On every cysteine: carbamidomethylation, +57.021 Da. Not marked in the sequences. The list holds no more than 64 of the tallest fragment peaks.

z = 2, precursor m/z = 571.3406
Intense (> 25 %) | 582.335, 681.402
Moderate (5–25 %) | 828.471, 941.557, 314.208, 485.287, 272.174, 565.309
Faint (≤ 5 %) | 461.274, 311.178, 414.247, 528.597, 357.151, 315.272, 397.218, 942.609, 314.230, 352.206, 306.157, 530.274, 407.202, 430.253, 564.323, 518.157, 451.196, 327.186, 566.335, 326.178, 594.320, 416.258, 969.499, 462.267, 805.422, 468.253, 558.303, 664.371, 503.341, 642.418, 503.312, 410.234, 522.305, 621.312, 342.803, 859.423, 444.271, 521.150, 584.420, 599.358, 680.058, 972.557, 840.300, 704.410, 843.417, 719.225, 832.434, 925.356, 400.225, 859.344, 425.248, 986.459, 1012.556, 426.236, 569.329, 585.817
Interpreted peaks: 272.174 = y2 +PR | 414.247 = y4 +AA | 485.287 = y5 +A | 582.335 = y6 +P | 681.402 = y7 +V | 828.471 = y8 +F | 941.557 = y9 +L | 314.208 = b3 +SIL | 461.274 = b4 +F | 326.178 = y3-NH3 | 397.218 = y4-NH3 | 468.253 = y5-NH3 | 565.309 = y6-NH3 | 664.371 = y7-NH3
Proposed sequence: SILFVPAAAPR
Confidence: 99%
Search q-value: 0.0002

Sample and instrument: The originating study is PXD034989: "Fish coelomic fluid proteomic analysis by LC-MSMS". Digestion enzyme: trypsin. The data come from timsTOF Pro.